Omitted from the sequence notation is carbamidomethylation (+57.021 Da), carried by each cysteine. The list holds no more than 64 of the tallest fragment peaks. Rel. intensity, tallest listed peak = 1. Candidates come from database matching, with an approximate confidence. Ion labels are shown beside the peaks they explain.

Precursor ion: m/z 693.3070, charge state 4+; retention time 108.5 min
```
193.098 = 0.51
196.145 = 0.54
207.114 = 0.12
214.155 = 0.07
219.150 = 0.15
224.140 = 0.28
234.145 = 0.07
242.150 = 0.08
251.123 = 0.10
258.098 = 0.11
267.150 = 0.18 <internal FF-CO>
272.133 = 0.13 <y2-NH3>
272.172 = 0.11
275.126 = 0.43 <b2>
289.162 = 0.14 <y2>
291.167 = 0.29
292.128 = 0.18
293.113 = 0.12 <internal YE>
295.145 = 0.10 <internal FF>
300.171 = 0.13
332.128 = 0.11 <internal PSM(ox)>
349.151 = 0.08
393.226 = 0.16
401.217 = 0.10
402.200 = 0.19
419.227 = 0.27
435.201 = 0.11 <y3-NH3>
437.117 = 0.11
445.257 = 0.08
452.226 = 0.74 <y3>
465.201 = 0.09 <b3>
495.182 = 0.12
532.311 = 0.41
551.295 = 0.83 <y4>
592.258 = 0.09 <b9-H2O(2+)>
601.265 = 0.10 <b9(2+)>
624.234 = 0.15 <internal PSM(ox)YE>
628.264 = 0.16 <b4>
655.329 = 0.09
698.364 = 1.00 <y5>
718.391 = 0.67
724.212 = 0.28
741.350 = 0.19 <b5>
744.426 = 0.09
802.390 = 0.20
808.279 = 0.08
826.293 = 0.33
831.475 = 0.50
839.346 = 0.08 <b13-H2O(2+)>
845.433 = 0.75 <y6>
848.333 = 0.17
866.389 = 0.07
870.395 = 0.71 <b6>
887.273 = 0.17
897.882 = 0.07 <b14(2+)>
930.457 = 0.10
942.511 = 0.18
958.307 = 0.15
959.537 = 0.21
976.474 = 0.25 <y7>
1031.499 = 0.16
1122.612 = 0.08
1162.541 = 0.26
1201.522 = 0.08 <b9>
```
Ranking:
* HHW(kyn)YLEPSM(ox)YESDVMFFVYNR, probability 85%
* another sequence or form, probability 15%
Modifications: oxidation to kynurenine on W3 and oxidation on M9 | Calculated mass: 2769.1992 Da | Precursor error: -0.1 ppm | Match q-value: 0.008

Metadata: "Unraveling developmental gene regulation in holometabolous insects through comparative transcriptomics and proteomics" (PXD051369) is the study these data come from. This one is from Bombyx mori. Sample conditions: material: whole animal; time: egg, freshly laid (white); stage: egg. Enzyme: trypsin. Mass spectrometer: Orbitrap Exploris 480. Fragmentation method: HCD.